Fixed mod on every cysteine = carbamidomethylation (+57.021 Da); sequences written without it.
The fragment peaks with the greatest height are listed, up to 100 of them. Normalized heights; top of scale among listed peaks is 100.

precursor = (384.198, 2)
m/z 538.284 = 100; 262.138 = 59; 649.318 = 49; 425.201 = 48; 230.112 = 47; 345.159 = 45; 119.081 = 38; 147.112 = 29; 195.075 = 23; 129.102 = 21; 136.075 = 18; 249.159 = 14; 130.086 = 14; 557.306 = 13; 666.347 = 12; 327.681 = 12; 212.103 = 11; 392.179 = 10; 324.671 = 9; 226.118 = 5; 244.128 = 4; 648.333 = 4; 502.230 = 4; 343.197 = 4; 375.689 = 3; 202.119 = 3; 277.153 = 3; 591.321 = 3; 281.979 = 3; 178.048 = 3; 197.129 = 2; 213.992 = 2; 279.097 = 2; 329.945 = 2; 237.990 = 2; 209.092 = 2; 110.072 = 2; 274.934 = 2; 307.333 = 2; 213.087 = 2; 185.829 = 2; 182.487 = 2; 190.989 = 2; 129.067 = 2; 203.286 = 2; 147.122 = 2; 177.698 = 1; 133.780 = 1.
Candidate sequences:
  TQLYDK	very strong
Formula: C34H54N8O12 | Matched intensity: 72% | Backbone bonds with an ion: 5 of 5 | Residues the ladder does not order: none
Labelled peaks:
y4	538.284
y2	262.138
y5-NH3	649.318
y3	425.201
b2	230.112
y1	147.112
y1-H2O	129.102
immonium Y	136.075
internal LY-CO	249.159
y1-NH3	130.086
y5	666.347
b2-H2O	212.103
internal LYD	392.179
y5-H2O 2+	324.671
y2-H2O	244.128
y5-H2O	648.333
b3	343.197
precursor-NH3 2+	375.689
a2	202.119
internal LY	277.153
internal YD	279.097
b2-NH3	213.087

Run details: Organism of origin: Homo sapiens. The method of fragmentation was HCD.